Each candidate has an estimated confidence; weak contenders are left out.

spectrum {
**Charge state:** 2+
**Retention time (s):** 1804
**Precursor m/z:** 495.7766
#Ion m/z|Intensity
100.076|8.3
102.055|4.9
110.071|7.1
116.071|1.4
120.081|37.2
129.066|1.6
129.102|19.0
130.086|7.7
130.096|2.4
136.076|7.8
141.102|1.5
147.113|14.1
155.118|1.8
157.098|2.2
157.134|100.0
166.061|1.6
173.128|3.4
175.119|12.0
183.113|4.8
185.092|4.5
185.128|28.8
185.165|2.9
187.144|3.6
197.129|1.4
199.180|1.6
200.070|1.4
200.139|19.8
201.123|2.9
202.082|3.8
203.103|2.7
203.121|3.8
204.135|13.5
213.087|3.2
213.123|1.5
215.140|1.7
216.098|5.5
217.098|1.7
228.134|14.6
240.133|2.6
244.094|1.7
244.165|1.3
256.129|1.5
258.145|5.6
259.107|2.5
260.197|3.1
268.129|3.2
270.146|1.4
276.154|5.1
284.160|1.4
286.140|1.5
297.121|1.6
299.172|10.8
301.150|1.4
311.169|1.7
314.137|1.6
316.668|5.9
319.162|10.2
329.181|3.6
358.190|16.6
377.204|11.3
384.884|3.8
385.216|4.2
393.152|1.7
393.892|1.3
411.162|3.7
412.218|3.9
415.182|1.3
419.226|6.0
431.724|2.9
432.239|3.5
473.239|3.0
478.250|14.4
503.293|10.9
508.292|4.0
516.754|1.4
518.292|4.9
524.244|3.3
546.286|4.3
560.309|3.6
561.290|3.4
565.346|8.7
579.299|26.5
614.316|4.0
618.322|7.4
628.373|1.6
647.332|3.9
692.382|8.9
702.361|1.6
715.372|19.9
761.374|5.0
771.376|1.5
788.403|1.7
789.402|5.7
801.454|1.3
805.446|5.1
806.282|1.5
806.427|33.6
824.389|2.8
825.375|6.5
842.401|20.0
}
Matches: {"LANTLTTEK": "good", "LANLTTTEK": "speculative"}
Two adjacent residues could be the other way round.
Elemental formula: C42H75N11O16
Bond coverage: 6 of 8
Protein match: RING-type E3 ubiquitin transferase (mus302, Q9VV99)
Protein positions: 226-234
Taxon: Drosophila melanogaster
Stretches of unproven order: L1-A2, T4-L5
Fragment annotation (best match): 147.113 is y1, 276.154 is y2, 377.204 is y3, 478.250 is y4, 692.382 is y6, 806.427 is y7, 185.128 is b2, 299.172 is b3, 129.102 is y1-H2O, 130.086 is y1-NH3, 258.145 is y2-H2O, 789.402 is y7-NH3, 157.134 is a2, 311.169 is int NTL-H2O, 329.181 is int NTL, 102.055 is imm E

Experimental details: Source organism: Drosophila melanogaster. Digested with trypsin. Instrument: Q Exactive, HCD.